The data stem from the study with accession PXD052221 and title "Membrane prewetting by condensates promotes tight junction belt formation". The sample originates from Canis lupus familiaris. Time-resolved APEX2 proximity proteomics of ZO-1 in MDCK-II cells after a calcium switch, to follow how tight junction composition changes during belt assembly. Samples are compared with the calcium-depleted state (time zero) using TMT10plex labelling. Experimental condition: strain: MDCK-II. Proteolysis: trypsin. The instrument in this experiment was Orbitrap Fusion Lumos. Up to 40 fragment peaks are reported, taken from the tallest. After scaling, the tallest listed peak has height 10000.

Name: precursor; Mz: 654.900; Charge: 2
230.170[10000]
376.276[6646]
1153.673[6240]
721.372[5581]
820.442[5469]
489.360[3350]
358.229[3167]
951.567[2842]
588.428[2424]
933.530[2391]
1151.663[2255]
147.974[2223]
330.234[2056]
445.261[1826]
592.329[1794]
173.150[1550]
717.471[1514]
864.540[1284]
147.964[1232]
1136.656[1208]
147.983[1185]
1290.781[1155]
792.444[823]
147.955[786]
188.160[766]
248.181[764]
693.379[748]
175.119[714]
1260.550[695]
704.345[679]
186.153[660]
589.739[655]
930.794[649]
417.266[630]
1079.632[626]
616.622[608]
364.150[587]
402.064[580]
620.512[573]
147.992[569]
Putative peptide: [TMT6plex]-QSFEVLK[TMT6plex]
Match probability: 99%
Mods: a TMT 6/10/11-plex tag on the N-terminus and a TMT 6/10/11-plex tag on K7
Monoisotopic mass: 1307.7855 Da
Matched intensity: 68%
Cleavages seen: 6 of 6
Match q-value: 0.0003
Fragment annotation: 230.170 = intact tag; 376.276 = y1; 721.372 = b4; 820.442 = b5; 489.360 = y2; 358.229 = b1; 951.567 = y6; 588.428 = y3; 933.530 = b6; 330.234 = a1; 445.261 = b2; 592.329 = b3; 717.471 = y4; 864.540 = y5; 792.444 = a5; 693.379 = a4; 704.345 = b4-NH3; 417.266 = a2; 364.150 = int(SFE)